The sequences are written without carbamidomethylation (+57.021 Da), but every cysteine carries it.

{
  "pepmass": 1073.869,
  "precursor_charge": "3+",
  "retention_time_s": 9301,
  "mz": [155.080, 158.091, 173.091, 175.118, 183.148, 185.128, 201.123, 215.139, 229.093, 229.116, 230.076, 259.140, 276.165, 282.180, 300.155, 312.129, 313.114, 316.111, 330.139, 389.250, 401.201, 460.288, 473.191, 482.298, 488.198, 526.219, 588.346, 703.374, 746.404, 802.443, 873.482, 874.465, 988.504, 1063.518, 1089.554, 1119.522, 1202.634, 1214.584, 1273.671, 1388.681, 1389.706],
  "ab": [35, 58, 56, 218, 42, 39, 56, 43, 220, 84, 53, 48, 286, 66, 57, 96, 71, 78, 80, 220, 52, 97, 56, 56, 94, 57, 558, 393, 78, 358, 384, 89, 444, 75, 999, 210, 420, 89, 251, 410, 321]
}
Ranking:
1. NNTLCFSPALIATAEDIDAITDAVDQALTR (99%)
Modifications: only the fixed ones
Backbone bonds with an ion: 15 of 29
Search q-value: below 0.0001
From protein: Taurine--pyruvate aminotransferase (tpa, Q5LVM7)
Protein positions: 433-462
Neutral mass: 3218.585 Da
Labelled peaks:
155.080 → int. AT-H2O
158.091 → y1-NH3
173.091 → int. AT
175.118 → y1
185.128 → int. AL
201.123 → int. DI-CO
215.139 → int. TL
229.093 → b2
229.116 → int. DI
259.140 → y2-NH3
276.165 → y2
282.180 → int. PAL
300.155 → int. IDA
312.129 → b3-H2O
313.114 → b3-NH3
316.111 → int. AED
330.139 → b3
389.250 → y3
401.201 → int. DAIT
460.288 → y4
588.346 → y5
703.374 → y6
802.443 → y7
873.482 → y8
988.504 → y9
1089.554 → y10
1202.634 → y11
1214.584 → b11-NH3
1273.671 → y12
1388.681 → y13

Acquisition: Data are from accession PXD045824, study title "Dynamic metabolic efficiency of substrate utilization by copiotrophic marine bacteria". Organisms in this study: Alteromonas macleodii and Ruegeria pomeroyi DSS-3. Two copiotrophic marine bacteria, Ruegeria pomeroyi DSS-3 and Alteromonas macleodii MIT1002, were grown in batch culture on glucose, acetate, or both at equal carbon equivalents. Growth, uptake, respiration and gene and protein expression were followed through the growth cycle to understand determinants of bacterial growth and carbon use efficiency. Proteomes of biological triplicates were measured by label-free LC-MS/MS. The sample: strain: DSS-3; material: cells; medium: glucose + acetate. The digest was prepared with trypsin. Mass spectrometer: Orbitrap Fusion.